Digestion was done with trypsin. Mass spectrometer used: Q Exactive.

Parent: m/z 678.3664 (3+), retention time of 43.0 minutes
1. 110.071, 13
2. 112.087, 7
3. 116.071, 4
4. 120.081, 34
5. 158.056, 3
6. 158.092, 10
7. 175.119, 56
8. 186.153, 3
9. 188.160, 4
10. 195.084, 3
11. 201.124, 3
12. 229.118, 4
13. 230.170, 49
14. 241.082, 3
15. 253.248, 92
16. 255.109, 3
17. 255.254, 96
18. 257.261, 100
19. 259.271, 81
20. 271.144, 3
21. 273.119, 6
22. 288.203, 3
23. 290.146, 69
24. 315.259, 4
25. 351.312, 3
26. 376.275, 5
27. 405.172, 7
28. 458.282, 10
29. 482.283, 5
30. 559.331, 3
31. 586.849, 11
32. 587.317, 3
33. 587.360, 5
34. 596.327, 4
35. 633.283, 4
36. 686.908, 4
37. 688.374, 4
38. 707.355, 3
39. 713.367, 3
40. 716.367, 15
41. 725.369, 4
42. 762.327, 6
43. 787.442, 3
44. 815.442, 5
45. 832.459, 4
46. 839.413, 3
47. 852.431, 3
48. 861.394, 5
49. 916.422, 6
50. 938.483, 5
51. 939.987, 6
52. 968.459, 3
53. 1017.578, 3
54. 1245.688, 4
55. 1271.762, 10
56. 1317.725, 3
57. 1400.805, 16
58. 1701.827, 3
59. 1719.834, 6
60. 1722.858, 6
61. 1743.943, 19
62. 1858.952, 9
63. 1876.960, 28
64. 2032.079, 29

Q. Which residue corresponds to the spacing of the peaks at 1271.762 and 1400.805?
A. The spacing comes out at 129.043. That corresponds to glutamate (E), residue mass 129.043.

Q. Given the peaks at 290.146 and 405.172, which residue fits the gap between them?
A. Spacing 115.026 -> aspartate (D), residue mass 115.027.

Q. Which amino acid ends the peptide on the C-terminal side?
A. Residue: arginine (R).

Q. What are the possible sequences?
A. [TMT6plex]-K[Succinyl]EEVK[TMT6plex]VEVEDDR [probable, 90%]

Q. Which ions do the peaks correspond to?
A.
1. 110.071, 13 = ?
2. 112.087, 7 = imm. R-NH3
3. 116.071, 4 = ?
4. 120.081, 34 = ?
5. 158.056, 3 = ?
6. 158.092, 10 = y1-NH3+
7. 175.119, 56 = y1+
8. 186.153, 3 = ?
9. 188.160, 4 = ?
10. 195.084, 3 = ?
11. 201.124, 3 = ?
12. 229.118, 4 = ?
13. 230.170, 49 = cleaved tag
14. 241.082, 3 = ?
15. 253.248, 92 = ?
16. 255.109, 3 = ?
17. 255.254, 96 = ?
18. 257.261, 100 = ?
19. 259.271, 81 = ?
20. 271.144, 3 = ?
21. 273.119, 6 = y2-NH3+
22. 288.203, 3 = ?
23. 290.146, 69 = y2+
24. 315.259, 4 = ?
25. 351.312, 3 = ?
26. 376.275, 5 = ?
27. 405.172, 7 = y3+
28. 458.282, 10 = b1+
29. 482.283, 5 = ?
30. 559.331, 3 = a2+
31. 586.849, 11 = b5++
32. 587.317, 3 = ?
33. 587.360, 5 = ?
34. 596.327, 4 = ?
35. 633.283, 4 = y5+
36. 686.908, 4 = ?
37. 688.374, 4 = a3+
38. 707.355, 3 = ?
39. 713.367, 3 = ?
40. 716.367, 15 = b3+
41. 725.369, 4 = ?
42. 762.327, 6 = y6+
43. 787.442, 3 = a4+
44. 815.442, 5 = b4+
45. 832.459, 4 = ?
46. 839.413, 3 = ?
47. 852.431, 3 = ?
48. 861.394, 5 = y7+
49. 916.422, 6 = ?
50. 938.483, 5 = ?
51. 939.987, 6 = ?
52. 968.459, 3 = ?
53. 1017.578, 3 = ?
54. 1245.688, 4 = ?
55. 1271.762, 10 = b6+
56. 1317.725, 3 = y9+
57. 1400.805, 16 = b7+
58. 1701.827, 3 = ?
59. 1719.834, 6 = ?
60. 1722.858, 6 = ?
61. 1743.943, 19 = b10+
62. 1858.952, 9 = ?
63. 1876.960, 28 = ?
64. 2032.079, 29 = ?

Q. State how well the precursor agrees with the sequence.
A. Calculation gives m/z 678.3649, hence an error of +2.1 ppm.

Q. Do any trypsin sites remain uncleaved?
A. missed=1; after K5.

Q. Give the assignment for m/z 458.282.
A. m/z 458.282 corresponds to b1+, i.e. the first residue (K), charge 1+.

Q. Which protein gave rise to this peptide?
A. 18.1 kDa class I heat shock protein (HSP18.1, P19243, Pisum sativum), residues 73 to 84; the same sequence is also encoded elsewhere (other genes: 3).